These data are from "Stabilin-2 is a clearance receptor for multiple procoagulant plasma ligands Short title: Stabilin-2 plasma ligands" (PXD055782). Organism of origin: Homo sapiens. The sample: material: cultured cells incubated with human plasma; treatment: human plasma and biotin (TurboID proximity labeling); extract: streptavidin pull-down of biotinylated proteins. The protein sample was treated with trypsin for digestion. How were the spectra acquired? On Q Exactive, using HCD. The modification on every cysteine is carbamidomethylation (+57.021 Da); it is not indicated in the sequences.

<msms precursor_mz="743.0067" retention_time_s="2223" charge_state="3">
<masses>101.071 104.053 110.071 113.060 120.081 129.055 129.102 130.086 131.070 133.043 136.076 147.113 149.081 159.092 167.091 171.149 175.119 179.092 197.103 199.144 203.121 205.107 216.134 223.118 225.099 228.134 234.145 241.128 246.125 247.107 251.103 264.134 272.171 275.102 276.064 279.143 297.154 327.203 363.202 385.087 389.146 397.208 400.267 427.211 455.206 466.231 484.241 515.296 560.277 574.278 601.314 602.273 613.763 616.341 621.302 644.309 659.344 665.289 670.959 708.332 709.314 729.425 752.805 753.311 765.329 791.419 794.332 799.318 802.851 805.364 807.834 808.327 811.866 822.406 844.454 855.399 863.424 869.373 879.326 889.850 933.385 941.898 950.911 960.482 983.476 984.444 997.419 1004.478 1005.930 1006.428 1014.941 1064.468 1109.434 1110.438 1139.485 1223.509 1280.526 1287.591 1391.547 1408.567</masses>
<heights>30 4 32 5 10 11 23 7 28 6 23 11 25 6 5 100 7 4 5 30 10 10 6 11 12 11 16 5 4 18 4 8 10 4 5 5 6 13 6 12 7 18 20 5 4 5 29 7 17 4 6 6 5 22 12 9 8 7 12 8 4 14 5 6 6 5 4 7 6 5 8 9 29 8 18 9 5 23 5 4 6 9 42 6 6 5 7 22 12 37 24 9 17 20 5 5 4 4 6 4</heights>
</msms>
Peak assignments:
147.113: y1 +K
234.145: y2 +S
397.208: y3 +Y
484.241: y4 +S
621.302: y5 +H
708.332: y6 +S
855.399: y7 +F
984.444: y8 +E
644.309: y10(2+) +RF
811.866: y13(2+) +GYD
869.373: y14(2+) +D
950.911: y15(2+) +Y
1014.941: y16(2+) +Q
1064.468: y17(2+) +V
199.144: b2 +VV
327.203: b3 +Q
129.102: y1-H2O
130.086: y1-NH3
216.134: y2-H2O
466.231: y4-H2O
941.898: y15-H2O(2+)
1005.930: y16-H2O(2+)
1006.428: y16-NH3(2+)
171.149: a2
197.103: int. SH-CO
225.099: int. SH
228.134: int. VQ
251.103: int. SY
101.071: immonium Q
110.071: immonium H
120.081: immonium F
136.076: immonium Y
Possible identities:
  VVQYDGYDRFEFSHSYSK	0.99
Modified residues: none | Error: -1.6 ppm | Matched intensity: 51% | Bond coverage: 14 of 17 | Taxon: Homo sapiens | Neutral mass: 2225.998 Da | Residues the ladder does not order: G6-D8, R9-F10